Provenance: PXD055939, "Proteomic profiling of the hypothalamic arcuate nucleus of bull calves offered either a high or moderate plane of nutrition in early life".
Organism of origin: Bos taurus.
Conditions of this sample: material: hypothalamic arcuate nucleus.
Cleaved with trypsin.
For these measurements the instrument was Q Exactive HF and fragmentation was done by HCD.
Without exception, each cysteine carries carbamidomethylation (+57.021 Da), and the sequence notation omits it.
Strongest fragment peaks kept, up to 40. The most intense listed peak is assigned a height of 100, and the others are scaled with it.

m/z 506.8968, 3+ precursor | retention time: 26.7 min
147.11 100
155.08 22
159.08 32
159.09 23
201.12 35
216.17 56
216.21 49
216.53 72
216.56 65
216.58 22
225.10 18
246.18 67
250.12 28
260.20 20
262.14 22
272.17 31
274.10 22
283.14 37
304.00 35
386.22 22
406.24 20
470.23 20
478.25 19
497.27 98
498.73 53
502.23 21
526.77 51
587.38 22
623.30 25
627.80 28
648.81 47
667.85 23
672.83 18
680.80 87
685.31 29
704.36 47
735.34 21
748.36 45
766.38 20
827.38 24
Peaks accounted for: 147.11 = y1; 159.08 = b2; 262.14 = y2; 274.10 = b3; 502.23 = y8²⁺; 648.81 = y11-CH4SO²⁺; 680.80 = y11²⁺
Plausible peptides:
1. SADLEHDQTM[Oxidation]LDK 99%
Mods: oxidation on M10; Elemental formula: C61H99N17O26S; Monoisotopic mass: 1517.6668 Da; Mass error: +1.2 ppm; Matched intensity: 22%; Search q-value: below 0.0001; From protein: CLIP-associating protein 1 (CLASP1, G3N2Y5); Organism: Bos taurus; Order not shown by the fragments: S1-A2, L4-E5, H6-L11